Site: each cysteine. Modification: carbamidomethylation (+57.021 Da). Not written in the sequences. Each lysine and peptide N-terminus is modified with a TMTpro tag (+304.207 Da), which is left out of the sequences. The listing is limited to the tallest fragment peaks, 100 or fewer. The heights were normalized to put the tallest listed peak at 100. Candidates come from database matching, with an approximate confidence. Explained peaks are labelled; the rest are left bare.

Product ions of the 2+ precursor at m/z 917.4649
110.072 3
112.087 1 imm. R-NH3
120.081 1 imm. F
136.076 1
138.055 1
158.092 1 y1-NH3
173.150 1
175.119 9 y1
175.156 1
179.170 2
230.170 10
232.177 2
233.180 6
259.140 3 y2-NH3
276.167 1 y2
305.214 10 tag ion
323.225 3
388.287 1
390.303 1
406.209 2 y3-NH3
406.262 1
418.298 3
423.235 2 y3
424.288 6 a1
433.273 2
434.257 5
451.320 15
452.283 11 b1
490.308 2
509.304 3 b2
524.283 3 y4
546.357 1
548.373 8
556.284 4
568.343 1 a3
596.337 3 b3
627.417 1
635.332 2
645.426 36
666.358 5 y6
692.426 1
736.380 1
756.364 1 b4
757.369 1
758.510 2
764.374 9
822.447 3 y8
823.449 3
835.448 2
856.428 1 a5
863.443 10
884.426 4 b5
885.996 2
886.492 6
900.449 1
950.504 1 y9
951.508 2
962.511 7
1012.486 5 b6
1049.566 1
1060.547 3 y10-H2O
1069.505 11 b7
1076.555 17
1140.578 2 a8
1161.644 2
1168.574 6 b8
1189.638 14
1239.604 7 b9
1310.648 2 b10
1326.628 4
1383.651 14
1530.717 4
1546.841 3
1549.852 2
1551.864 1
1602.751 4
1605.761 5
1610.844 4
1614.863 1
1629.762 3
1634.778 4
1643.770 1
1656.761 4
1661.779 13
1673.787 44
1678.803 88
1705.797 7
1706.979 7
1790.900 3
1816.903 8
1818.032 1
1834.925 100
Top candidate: FGSCQQGVAATFTR
Conf.: firm, 99%
PTMs: only the fixed ones
Molecular formula: C73[13C]7H125N21[15N]2O24S
Calculated mass: 1832.9164 Da
Precursor error: -0.6 ppm
Matched intensity: 17%
Cleavages seen: 13 of 13
Protein's organism: Python bivittatus
Order taken from the database: none

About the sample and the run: Origin (species): Python bivittatus. Conditions of this sample: material: heart ventricle tissue; mixed: pooled feeding timepoints (TMT multiplex). Cleavage enzyme: trypsin. Run on Q Exactive HF-X. Note that fragments of known charge are reported as if singly charged.